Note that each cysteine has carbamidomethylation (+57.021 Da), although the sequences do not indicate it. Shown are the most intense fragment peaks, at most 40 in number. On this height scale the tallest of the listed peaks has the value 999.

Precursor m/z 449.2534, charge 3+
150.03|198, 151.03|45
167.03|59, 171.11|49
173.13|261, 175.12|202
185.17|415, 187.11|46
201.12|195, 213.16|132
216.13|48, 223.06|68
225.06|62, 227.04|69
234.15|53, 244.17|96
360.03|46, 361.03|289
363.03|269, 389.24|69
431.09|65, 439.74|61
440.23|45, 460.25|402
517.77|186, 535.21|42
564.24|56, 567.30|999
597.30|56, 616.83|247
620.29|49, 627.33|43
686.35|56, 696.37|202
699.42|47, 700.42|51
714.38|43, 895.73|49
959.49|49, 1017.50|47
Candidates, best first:
  LVVDTSRGETLR: 99%
Molecular formula: C56H100N18O20
Precursor mass error: +1.7 ppm
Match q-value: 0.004
Protein: Endoplasmic reticulum-Golgi intermediate compartment protein 3-like (LOC104228375, A0A1U7WGQ1)
Protein positions: 59-70
Fragment ions:
150.03|198 [n/a], 151.03|45 [n/a]
167.03|59 [n/a], 171.11|49 [n/a]
173.13|261 [n/a], 175.12|202 [y1]
185.17|415 [a2], 187.11|46 [n/a]
201.12|195 [n/a], 213.16|132 [b2]
216.13|48 [n/a], 223.06|68 [n/a]
225.06|62 [n/a], 227.04|69 [n/a]
234.15|53 [n/a], 244.17|96 [n/a]
360.03|46 [n/a], 361.03|289 [n/a]
363.03|269 [n/a], 389.24|69 [n/a]
431.09|65 [n/a], 439.74|61 [n/a]
440.23|45 [n/a], 460.25|402 [y8²⁺]
517.77|186 [y9²⁺], 535.21|42 [n/a]
564.24|56 [n/a], 567.30|999 [y10²⁺]
597.30|56 [n/a], 616.83|247 [y11²⁺]
620.29|49 [n/a], 627.33|43 [n/a]
686.35|56 [n/a], 696.37|202 [n/a]
699.42|47 [n/a], 700.42|51 [n/a]
714.38|43 [y6-NH3], 895.73|49 [n/a]
959.49|49 [n/a], 1017.50|47 [y9-NH3]

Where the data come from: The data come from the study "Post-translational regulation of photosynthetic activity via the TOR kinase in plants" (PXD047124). Source organism: Nicotiana benthamiana. The sample: material: leaf; treatment: biotin labelling; extract: streptavidin enrichment of biotinylated proteins. Enzyme used for proteolysis: trypsin. Fragmentation by HCD; spectra measured on Q Exactive.